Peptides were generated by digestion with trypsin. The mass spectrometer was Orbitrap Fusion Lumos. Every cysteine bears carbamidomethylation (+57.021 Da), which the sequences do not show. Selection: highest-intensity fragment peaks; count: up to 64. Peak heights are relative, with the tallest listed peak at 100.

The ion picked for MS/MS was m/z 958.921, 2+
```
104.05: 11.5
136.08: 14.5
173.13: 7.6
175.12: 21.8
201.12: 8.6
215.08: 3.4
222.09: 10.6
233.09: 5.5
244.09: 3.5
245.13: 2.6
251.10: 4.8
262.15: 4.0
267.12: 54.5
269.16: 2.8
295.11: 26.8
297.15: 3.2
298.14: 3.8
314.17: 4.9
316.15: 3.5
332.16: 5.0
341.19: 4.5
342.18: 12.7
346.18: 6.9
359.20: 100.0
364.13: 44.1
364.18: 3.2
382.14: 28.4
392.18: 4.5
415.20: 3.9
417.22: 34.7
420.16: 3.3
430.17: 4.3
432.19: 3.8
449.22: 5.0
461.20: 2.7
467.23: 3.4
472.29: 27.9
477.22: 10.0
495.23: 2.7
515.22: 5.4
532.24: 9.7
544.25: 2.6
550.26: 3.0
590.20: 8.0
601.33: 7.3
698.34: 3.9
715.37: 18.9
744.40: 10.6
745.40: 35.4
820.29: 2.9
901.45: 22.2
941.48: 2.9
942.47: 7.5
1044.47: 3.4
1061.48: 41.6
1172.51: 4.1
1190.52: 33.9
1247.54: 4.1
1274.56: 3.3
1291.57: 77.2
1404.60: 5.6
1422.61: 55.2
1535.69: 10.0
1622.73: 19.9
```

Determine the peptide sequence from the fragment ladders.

The precursor ion at m/z 958.921 carries charge 2+, so its neutral mass is 1915.827 Da.

The y ions, taken from the C-terminus, build up from water plus a proton (19.018):
y1 175.12: +156.10 = R
y2 262.15: +87.03 = S
y3 359.20: +97.05 = P
y4 472.29: +113.09 = L/I
y5 601.33: +129.04 = E
y6 715.37: +114.04 = N
y7 901.45: +186.08 = W
y8 1061.48: +160.03 = C(+57.02)
y9 1190.52: +129.04 = E
y10 1291.57: +101.05 = T
y11 1422.61: +131.04 = M
y12 1535.69: +113.08 = L/I
y13 1622.73: +87.04 = S
Gap between the last y ion and the whole peptide (MH+): 294.10 = maybe F + M(+15.99), or M + Y; order not shown

From a start of one proton (1.007), the b ions read from the N-terminal end:
b2 295.11: +294.10 = maybe F + M(+15.99), or M + Y; order not shown
b3 382.14: +87.03 = S
b4 495.23: +113.09 = L/I

Putting the steps together: <gap 294.10>SLMTECWNELPSR. This is not a full sequence. Any L could be I.

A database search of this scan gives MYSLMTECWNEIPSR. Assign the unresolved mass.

- MY: calculated 294.104, observed 294.10
The whole peptide comes to 1915.827 Da, against 1915.827 measured.

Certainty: 99%
Explained peaks:
359.20,y_3
1291.57,y_10
1422.61,y_11
267.12,a_2
364.13,b_3-H2O
1061.48,y_8
1190.52,y_9
382.14,b_3
472.29,y_4
295.11,b_2
901.45,y_7
175.12,y_1
1622.73,y_13
715.37,y_6
136.08,immonium Y
342.18,y_3-NH3
104.05,immonium M
477.22,b_4-H2O
1535.69,y_12
201.12,int(SL)
590.20,int(ECWN)
173.13,int(SL-CO)
601.33,y_5
346.18,int(YSL-H2O)
1404.60,y_11-H2O
233.09,int(MT)
332.16,int(SLM)
251.10,int(YS)
341.19,y_3-H2O
430.17,int(WNE)
1172.51,y_9-H2O
262.15,y_2
698.34,y_6-NH3
244.09,int(NE)
467.23,a_4
215.08,int(MT-H2O)
1274.56,y_10-NH3
364.18,int(YSL)
495.23,b_4
245.13,y_2-NH3